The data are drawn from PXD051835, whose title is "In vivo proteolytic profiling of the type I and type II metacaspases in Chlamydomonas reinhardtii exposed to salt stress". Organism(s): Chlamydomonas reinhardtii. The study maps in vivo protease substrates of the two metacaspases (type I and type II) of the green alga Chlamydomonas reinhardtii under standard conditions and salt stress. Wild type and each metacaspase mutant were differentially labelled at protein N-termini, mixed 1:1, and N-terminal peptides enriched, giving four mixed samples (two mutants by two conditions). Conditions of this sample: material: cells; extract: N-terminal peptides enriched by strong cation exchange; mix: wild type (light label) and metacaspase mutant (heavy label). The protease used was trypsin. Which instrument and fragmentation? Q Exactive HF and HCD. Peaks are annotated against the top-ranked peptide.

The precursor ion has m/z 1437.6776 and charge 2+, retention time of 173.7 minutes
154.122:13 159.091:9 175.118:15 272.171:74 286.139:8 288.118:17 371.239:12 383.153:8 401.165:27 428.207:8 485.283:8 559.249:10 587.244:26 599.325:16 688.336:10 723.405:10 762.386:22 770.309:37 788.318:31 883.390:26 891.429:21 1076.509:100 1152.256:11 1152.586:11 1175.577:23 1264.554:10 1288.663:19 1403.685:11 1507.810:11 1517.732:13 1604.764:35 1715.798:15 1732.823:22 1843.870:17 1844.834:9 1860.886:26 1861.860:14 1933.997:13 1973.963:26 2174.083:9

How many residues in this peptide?
Residue count: 25.

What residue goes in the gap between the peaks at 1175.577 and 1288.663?
The spacing of 113.086 matches leucine or isoleucine (L/I), whose residue mass is 113.084.

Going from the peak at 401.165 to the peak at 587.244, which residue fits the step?
gap=186.079; residue=tryptophan (W); residue mass=186.079

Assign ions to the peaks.
175.118 -> y1 | 272.171 -> y2 | 371.239 -> y3 | 485.283 -> y4 | 599.325 -> y5 | 762.386 -> y6 | 891.429 -> y7 | 1076.509 -> y9 | 1175.577 -> y10 | 1288.663 -> y11 | 1403.685 -> y12 | 1517.732 -> y13 | 1604.764 -> y14 | 1732.823 -> y15 | 1860.886 -> y16 | 1973.963 -> y17 | 2174.083 -> y19 | 286.139 -> b3 | 401.165 -> b4 | 587.244 -> b5 | 788.318 -> b7 | 1715.798 -> y15-NH3 | 383.153 -> b4-H2O | 770.309 -> b7-H2O | 883.390 -> b8-H2O | 559.249 -> a5 | 288.118 -> TAD internal | 159.091 -> immonium W

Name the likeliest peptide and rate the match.
[+42.0106]-ATADWNSLLQQSNDLVGQEYNNVPR (confident)

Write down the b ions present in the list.
b3, b4, b5 and b7.

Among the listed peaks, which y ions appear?
y1, y2, y3, y4, y5, y6, y7, y9, y10, y11, y12, y13, y14, y15, y16, y17 and y19.